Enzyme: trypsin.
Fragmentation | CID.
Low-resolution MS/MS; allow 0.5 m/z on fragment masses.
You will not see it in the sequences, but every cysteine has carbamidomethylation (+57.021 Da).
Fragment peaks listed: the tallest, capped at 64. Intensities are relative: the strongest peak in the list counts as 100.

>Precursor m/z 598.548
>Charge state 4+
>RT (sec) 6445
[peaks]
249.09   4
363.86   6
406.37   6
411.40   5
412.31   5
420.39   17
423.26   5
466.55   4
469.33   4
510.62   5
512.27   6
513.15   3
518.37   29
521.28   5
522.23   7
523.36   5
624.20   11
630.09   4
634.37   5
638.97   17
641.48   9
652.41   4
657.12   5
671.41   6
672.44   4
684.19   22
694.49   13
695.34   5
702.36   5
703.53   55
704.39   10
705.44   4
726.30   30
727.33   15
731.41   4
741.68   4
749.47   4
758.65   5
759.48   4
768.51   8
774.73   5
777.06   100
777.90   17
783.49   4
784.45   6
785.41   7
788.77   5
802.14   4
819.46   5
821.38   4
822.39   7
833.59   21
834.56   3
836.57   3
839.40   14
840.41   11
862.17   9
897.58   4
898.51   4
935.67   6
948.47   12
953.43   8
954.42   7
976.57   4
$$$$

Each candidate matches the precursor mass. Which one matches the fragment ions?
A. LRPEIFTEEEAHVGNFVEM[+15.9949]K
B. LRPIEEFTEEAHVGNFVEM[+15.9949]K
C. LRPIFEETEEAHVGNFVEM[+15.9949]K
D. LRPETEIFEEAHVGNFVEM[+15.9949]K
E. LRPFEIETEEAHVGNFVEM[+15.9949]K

Option: D; peptide: LRPETEIFEEAHVGNFVEM[+15.9949]K.

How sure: 99%
Explained peaks: 420.39 is b(7)++ or y(11)-H2O+++ | 423.26 is y(3) | 518.37 is y(13)+++ or b(13)+++ | 522.23 is y(4) | 624.20 is b(16)+++ | 638.97 is y(11)++ | 703.53 is y(12)++ | 726.30 is b(6) | 727.33 is b(6) 13C | 777.06 is y(13)++ | 821.38 is b(7)-H2O | 833.59 is y(14)++ | 839.40 is b(7) | 862.17 is b(15)++ | 948.47 is y(16)++